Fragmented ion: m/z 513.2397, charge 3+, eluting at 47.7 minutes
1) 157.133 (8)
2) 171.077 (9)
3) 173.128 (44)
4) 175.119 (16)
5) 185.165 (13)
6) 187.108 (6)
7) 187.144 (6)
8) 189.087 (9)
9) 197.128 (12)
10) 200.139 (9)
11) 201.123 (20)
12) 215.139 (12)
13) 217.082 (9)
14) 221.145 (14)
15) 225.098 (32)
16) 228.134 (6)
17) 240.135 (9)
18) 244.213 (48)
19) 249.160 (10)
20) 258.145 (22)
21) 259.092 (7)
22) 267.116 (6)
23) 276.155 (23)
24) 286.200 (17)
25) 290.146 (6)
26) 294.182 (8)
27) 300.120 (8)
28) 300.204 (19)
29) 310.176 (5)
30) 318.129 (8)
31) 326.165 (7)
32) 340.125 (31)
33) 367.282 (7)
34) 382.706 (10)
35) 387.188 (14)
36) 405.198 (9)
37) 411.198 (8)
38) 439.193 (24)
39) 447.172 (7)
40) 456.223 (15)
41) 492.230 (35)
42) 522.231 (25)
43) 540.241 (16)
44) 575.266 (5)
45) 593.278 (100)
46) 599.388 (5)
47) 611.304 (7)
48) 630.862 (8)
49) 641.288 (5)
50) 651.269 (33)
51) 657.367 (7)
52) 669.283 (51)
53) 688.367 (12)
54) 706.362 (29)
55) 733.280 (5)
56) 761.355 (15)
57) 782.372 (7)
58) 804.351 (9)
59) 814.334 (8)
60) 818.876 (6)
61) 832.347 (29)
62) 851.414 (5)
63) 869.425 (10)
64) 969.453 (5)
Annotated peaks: 171.077 is int(TS-H2O), 173.128 is int(VT-CO), 187.144 is int(LT-CO), 189.087 is int(TS), 197.128 is int(LT-H2O), 201.123 is int(VT), 215.139 is int(LT), 217.082 is int(SE), 225.098 is b(2), 258.145 is y(2)-H2O, 259.092 is int(EE), 276.155 is y(2), 300.120 is int(TSE-H2O), 318.129 is int(TSE), 340.125 is b(3), 387.188 is y(3)-H2O, 405.198 is y(3), 411.198 is a(4), 439.193 is b(4), 447.172 is int(TSEE), 492.230 is y(4), 522.231 is b(5)-H2O, 540.241 is b(5), 575.266 is y(5)-H2O, 593.278 is y(5), 641.288 is a(6), 651.269 is b(6)-H2O, 669.283 is b(6), 706.362 is y(6), 804.351 is a(7), 814.334 is b(7)-H2O, 832.347 is b(7), 851.414 is y(7)-H2O, 869.425 is y(7)
Top candidate: SHDVTEYLTSEEK
Confidence: 99%
Monoisotopic mass: 1536.6944 Da; Share of listed intensity explained: 68%; Bond coverage: 10 of 12; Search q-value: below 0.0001; Measured neutral mass: 1536.697 Da

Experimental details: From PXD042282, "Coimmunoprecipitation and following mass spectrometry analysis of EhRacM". The biological source of the sample is Entamoeba histolytica HM-1:IMSS. Sample conditions: strain: HM-1:IMSS; material: trophozoites; genotype: HA-EhRacM overexpression; treatment: DSP crosslinking; medium: BIS medium; extract: anti-HA co-immunoprecipitation eluate. Proteolysis was carried out with trypsin. Tandem mass spectra were obtained on Orbitrap Fusion Lumos.